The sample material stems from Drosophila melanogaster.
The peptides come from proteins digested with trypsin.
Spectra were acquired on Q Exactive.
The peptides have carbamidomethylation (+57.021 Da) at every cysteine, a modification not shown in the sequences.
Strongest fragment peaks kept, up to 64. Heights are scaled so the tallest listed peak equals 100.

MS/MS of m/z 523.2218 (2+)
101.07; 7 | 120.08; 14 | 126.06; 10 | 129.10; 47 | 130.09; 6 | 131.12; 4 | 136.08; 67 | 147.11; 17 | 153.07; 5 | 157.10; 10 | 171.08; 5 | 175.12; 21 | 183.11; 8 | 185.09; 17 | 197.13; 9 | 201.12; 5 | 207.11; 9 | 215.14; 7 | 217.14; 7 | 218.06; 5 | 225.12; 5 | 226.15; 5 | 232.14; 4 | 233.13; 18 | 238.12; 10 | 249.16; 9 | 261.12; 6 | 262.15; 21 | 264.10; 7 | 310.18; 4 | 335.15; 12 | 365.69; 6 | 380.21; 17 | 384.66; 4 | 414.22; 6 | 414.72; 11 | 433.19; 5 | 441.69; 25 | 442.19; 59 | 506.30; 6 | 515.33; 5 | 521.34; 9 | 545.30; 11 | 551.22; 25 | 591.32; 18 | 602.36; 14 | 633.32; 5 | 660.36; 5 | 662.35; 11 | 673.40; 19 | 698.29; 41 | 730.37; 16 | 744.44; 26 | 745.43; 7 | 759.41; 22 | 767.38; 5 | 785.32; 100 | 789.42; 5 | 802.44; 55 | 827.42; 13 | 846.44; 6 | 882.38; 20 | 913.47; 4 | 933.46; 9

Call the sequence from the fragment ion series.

In neutral form, the 2+ precursor at m/z 523.2218 has a mass of 1044.429 Da.

From the C-terminus, the y series, with water plus one proton (19.018) as its origin:
y1 175.12: +156.10 = R
y2 335.15: +160.03 = C(+57.02)
y4 551.22: +216.07 = a gap (could be D + T, or E + S, in either order)
y5 698.29: +147.07 = F
y6 785.32: +87.03 = S
y7 882.38: +97.06 = P
From the end of the y ladder to the whole peptide (MH+): 163.06 = Y

These singly charged ions give only part of the sequence: YPSF[gap 216.07]CR.

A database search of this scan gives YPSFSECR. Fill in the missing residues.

216.07 Da is SE, whose residues add up to 216.075.
Calculated mass 1044.433 Da; observed 1044.429 Da.

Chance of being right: 99%
Fragment annotation:
ion	m/z
Imm-F	120.08
Imm-Y	136.08
y1	175.12
a2	233.13
b2	261.12
y2	335.15
y6-NH3²⁺	384.66
y7-NH3²⁺	433.19
y7²⁺	441.69
y4	551.22
y5	698.29
y6	785.32
y7	882.38